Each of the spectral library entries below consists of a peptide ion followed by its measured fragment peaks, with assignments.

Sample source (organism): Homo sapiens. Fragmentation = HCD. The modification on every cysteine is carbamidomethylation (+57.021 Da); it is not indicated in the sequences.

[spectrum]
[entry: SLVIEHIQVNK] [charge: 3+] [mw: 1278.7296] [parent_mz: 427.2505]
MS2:
110.072 160 <Imm-H>, 120.081 79, 128.107 57, 129.102 238 <y1-H2O>
130.087 70 <y1-NH3>, 136.076 65, 147.113 120 <y1>, 159.113 24
169.134 22, 173.129 1000 <a2>, 175.119 34, 185.165 260 <internal-LV-CO>
199.180 99, 201.123 174 <b2>, 209.092 21, 213.160 71 <internal-LV>
215.139 41, 221.103 31, 223.155 31 <internal-HI-CO>, 226.119 90
227.176 40, 232.140 25, 242.150 32 <internal-IQ>, 244.132 36 <y2-NH3>
244.165 68, 249.099 59 <internal-EH-H2O>, 251.151 32 <internal-HI>, 261.156 88 <y2>
267.108 74 <internal-EH>, 284.197 26, 311.172 28, 360.226 49 <y3>
361.200 31 <y6-NH3++>, 362.184 28 <internal-IEH-H2O>, 369.717 89 <y6++>, 379.208 25 <internal-HIQ>
380.192 98 <internal-IEH>, 425.233 27 <y7-H2O++>, 434.239 32 <y7++>, 451.268 20
458.236 41, 470.273 23 <y4-H2O>, 471.259 39 <y4-NH3>, 478.276 22 <internal-HIQV>
479.262 51 <internal-VIEH>, 488.284 59 <y4>, 490.241 31, 490.777 38 <y8++>
493.279 12 <internal-IEHI>, 508.253 38 <internal-EHIQ>, 540.316 21 <y9++>, 543.285 10
564.346 10, 592.337 35, 601.365 67 <y5>, 607.327 19
621.339 21, 628.344 96, 720.403 50, 738.423 48 <y6>
867.464 62 <y7>
P(correct): 99%

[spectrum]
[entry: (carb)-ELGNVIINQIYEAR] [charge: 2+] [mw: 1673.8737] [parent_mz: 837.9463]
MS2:
120.081 87, 129.102 78, 136.076 149 <Imm-Y>, 141.102 48
145.061 92 <a1>, 147.113 74, 169.097 39, 171.113 46 <internal-LG>
172.072 72 <internal-GN>, 173.056 308 <b1>, 173.129 82, 175.119 283 <y1>
186.124 49 <internal-NV-CO>, 191.082 60, 199.181 47, 201.123 100
214.119 55 <internal-NV>, 215.139 85, 225.123 51, 226.119 62
227.103 57, 235.108 42, 240.135 82, 242.150 41 <internal-QI>
243.109 82 <internal-NQ>, 243.134 47, 246.156 182 <y2>, 254.150 41
257.161 60, 258.109 69, 258.145 48 <a2>, 271.140 103 <internal-GNV>
284.161 67, 285.156 354 <internal-LGN>, 286.139 230 <b2>, 288.203 187
299.172 65, 302.172 72, 304.131 46, 304.164 103
322.115 48, 325.152 39 <b3-H2O>, 327.204 43 <internal-NVI>, 339.202 127
340.188 65, 343.161 171 <b3>, 355.199 84, 356.192 94 <internal-INQ>
356.229 96, 367.199 62, 375.200 177 <y3>, 384.224 138 <internal-LGNV>
390.166 47, 413.168 44, 414.200 57, 419.163 77
439.191 40 <b4-H2O>, 440.180 70 <b4-NH3>, 450.234 41, 452.286 109
457.205 156 <b4>, 469.276 43 <internal-IINQ>, 496.242 44, 513.270 65
531.290 93, 538.262 187 <y4>, 539.245 93 <b5-NH3>, 556.272 365 <b5>
564.315 66, 621.281 48, 647.354 74, 651.343 101 <y5>
679.341 56, 761.387 47 <y6-H2O>, 776.400 43, 779.408 83 <y6>
820.436 44, 844.420 40, 870.544 71, 876.424 48 <y7-NH3>
893.446 609 <y7>, 905.439 48, 969.615 53, 989.509 63 <y8-NH3>
1006.532 937 <y8>, 1016.525 43, 1052.505 65, 1113.659 110
1119.616 1000 <y9>, 1127.549 57, 1129.604 67, 1165.595 53
1184.704 91, 1199.578 40, 1200.578 59, 1218.687 203 <y10>
1241.579 66, 1332.723 99 <y11>, 1372.628 45, 1389.746 132 <y12>
P(correct): 99%

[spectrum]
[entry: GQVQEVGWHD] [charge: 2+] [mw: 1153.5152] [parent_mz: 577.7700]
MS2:
110.072 100 <Imm-H>, 117.103 16, 120.082 12, 129.067 88
129.103 42, 136.076 15, 141.067 52, 152.035 77
158.094 14 <a2>, 159.093 18 <Imm-W>, 167.056 16, 169.062 319 <b2-NH3>
169.134 42, 175.120 39, 183.114 37, 186.089 1000 <b2>
187.146 13, 197.130 18, 201.125 12, 211.110 61
213.995 17, 221.085 31, 228.136 114 <internal-QV>, 239.097 119
240.136 73, 241.084 12, 242.152 13, 253.095 34 <y2-H2O>
255.021 31, 256.005 60, 257.000 33, 258.110 55 <internal-QE>
266.996 28, 267.147 12 <b3-H2O>, 268.131 15 <b3-NH3>, 271.106 475 <y2>
273.032 16, 274.016 32, 280.015 30, 284.012 68
285.012 104, 285.158 167 <b3>, 297.032 33, 299.064 81
302.184 16, 313.026 30, 324.147 17 <internal-WH>, 351.169 14
355.072 432, 357.178 64 <internal-VQE>, 373.082 17, 381.169 58 <internal-GWH>
396.191 44 <b4-NH3>, 414.200 39 <internal-QEVG>, 415.039 30, 418.997 19
426.686 59 <y7-H2O++>, 435.693 17 <y7++>, 452.244 14, 453.968 43
454.974 108, 455.965 18, 457.187 84 <y3>, 464.971 17
465.957 48, 476.716 13 <y8-NH3++>, 478.976 36, 480.233 36
480.962 14, 484.778 48, 485.222 17, 496.991 35
514.209 352 <y4>, 515.950 15, 525.233 45 <b5-NH3>, 540.249 12 <y9-H2O++>
542.261 18 <b5>, 572.305 62, 583.258 14, 591.275 14
600.284 18, 609.277 31, 613.278 262 <y5>, 699.346 15
720.317 43, 724.312 114 <y6-H2O>, 737.351 35, 742.320 264 <y6>
758.349 15, 772.428 79, 813.235 18, 835.333 30
836.406 36, 852.372 99 <y7-H2O>, 853.355 312 <y7-NH3>, 870.381 163 <y7>
871.373 86, 935.417 12, 969.450 276 <y8>, 1040.373 18
P(correct): 99%